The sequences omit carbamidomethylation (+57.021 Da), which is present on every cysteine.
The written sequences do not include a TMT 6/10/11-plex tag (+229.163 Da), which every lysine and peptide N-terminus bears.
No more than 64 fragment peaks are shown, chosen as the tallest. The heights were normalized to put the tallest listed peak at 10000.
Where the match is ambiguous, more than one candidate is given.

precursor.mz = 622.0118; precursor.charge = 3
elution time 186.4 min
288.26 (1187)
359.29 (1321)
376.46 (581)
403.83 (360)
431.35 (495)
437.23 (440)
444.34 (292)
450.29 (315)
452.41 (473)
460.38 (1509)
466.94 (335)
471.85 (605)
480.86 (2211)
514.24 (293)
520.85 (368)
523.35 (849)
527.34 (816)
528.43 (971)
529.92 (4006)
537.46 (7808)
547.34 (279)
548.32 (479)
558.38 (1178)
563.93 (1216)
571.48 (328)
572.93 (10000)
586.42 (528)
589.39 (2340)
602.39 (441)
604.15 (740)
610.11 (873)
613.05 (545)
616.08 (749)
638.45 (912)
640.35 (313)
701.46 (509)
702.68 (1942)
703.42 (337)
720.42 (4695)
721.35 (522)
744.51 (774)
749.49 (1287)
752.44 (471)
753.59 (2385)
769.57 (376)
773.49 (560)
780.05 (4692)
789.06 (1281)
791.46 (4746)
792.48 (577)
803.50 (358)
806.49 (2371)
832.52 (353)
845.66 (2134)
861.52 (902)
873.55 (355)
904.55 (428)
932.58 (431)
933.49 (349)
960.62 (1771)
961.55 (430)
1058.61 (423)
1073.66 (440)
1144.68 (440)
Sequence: TLTGFGPGLAMETALR
Probability correct: 0.99
Elemental formula: C80[13C]4H139N20[15N]O24S | Theoretical neutral mass: 1863.0127 Da | Precursor mass error: +0.5 ppm | Explained intensity: 79% | Protein: Mediator of RNA polymerase II transcription subunit 13 (MED13, Q9UHV7) | Organism: Homo sapiens | Observed mass: 1863.014 Da | Residues whose order the peaks leave open: T1-L2, T3-G4, P7-G8
Peak annotations: 288.26 = y2; 359.29 = y3; 460.38 = y4; 589.39 = y5; 720.42 = y6; 791.46 = y7; 904.55 = y8; 1058.61 = y10; 529.92 = y10 2+; 558.38 = y11 2+; 444.34 = b2; 602.39 = b4; 749.49 = b5; 806.49 = b6; 960.62 = b8; 480.86 = b8 2+; 1073.66 = b9; 537.46 = b9 2+; 1144.68 = b10; 572.93 = b10 2+; 638.45 = b11 2+; 753.59 = b13 2+; 789.06 = b14 2+; 845.66 = b15 2+; 773.49 = y7-H2O; 527.34 = b3-H2O; 471.85 = b8-H2O 2+; 528.43 = b9-H2O 2+; 563.93 = b10-H2O 2+; 780.05 = b14-H2O 2+; 721.35 = y6 isotope; 792.48 = y7 isotope

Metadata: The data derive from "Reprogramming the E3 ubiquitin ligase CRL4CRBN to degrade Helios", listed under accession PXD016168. The sample analysed here came from Homo sapiens. Sample conditions: run type: fraction series; strain: Jurkat; material: cells; health: T-cell acute lymphoblastic leukemia cell line; time: 4 hours; tmt channels: vehicle (DMSO) x3, ALV1 1 µM, ALV2 1 µM; fraction: 22. The proteins had been digested by trypsin. Peptides were fragmented with CID and the spectra were recorded on Orbitrap Fusion Lumos. The fragment scans are low resolution (about ±0.5 m/z).